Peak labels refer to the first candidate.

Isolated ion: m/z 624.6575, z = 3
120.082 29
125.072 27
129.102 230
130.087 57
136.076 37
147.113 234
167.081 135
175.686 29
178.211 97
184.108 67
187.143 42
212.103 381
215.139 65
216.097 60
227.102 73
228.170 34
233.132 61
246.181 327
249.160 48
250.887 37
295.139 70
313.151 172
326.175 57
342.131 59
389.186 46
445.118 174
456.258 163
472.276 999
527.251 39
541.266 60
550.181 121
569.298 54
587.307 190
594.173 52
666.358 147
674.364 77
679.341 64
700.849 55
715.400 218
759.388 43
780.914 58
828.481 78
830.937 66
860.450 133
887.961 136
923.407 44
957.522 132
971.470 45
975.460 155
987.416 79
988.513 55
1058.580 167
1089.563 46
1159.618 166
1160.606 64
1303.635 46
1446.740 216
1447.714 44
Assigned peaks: 147.113 = y_1 +K; 246.181 = y_2 +V; 472.276 = y_4 +PE; 587.307 = y_5 +D; 715.400 = y_6 +K; 828.481 = y_7 +L; 957.522 = y_8 +E; 1058.580 = y_9 +T; 1159.618 = y_10 +T; 666.358 = y_12++ +TA; 1446.740 = y_13 +D; 830.937 = y_15++ +TL; 887.961 = y_16++ +N; 212.103 = b_2 +PN; 313.151 = b_3 +T; 541.266 = b_5 +LD; 700.849 = b_13++; 129.102 = y_1-H2O; 130.087 = y_1-NH3; 228.170 = y_2-H2O; 569.298 = y_5-H2O; 295.139 = b_3-H2O; 184.108 = a_2; 187.143 = internal TL-CO; 215.139 = internal TL; 216.097 = internal NT; 227.102 = internal PE; 342.131 = internal DPE
Hits: {"PNTLDTATTELKDPEVK": "very high, 99%"}
Formula: C80H134N20O31
Monoisotopic mass: 1870.9524 Da
Precursor error: -0.9 ppm
Bond coverage: 14 of 16
Protein: Dentin sialophosphoprotein (LOC113497177, A0A7E5VVM6)
Position in protein: 304-320
Observed mass: 1870.951 Da

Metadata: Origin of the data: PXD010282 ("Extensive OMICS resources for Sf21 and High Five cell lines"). Organisms in this study: Spodoptera frugiperda and Trichoplusia ni. The sample: strain: High Five; material: cells; extract: tryptic peptides, high pH reversed-phase prefractionated; method: MaxQuant Andromeda peak list, HCD FTMS. Cleaved with trypsin. These are deconvoluted peaks, so an ion of higher charge, the precursor included, can appear at its 1+ m/z.